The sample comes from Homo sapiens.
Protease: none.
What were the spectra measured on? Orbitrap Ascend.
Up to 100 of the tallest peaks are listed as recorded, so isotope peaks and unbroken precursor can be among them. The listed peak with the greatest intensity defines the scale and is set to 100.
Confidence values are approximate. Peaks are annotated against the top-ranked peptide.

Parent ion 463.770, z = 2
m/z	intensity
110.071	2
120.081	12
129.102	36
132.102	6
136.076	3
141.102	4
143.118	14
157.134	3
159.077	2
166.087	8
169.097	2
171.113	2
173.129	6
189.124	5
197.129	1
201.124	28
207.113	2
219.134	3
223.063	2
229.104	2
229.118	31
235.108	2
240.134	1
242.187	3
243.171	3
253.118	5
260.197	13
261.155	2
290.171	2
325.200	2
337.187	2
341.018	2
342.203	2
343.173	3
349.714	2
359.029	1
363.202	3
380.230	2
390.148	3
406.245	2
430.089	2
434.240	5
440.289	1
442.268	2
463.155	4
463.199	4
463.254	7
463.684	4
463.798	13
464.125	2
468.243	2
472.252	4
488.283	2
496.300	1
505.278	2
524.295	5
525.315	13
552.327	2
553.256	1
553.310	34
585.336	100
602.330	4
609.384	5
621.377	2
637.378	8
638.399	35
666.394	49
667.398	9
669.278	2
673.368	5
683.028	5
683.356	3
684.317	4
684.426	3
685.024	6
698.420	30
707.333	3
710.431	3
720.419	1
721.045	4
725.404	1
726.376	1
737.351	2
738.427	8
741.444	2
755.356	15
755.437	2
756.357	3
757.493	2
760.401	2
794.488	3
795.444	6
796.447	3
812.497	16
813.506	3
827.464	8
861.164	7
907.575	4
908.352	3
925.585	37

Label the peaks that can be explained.
- y1, 132.102
- y4, 488.283
- y5, 585.336
- y6, 698.420
- y6²⁺, 349.714
- y7, 827.464
- b2, 229.118
- b3, 342.203
- b6, 666.394
- b7, 795.444
- a2, 201.124
- a6, 638.399
- int. PAR, 325.200
- b6 13C, 667.398
- b7 13C, 796.447

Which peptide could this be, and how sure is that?
1. VEIPAREL [almost certain, 99%]

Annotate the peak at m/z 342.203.
m/z 342.203: b3, the first 3 residues (VEI), charge 1+.

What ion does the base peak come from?
m/z 585.336 represents y5, namely the last 5 residues (PAREL), charge 1+.

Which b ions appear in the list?
b2, b3, b6 and b7.

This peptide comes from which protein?
Collagen alpha-1(XII) chain (COL12A1, Q99715), residues 257 to 264.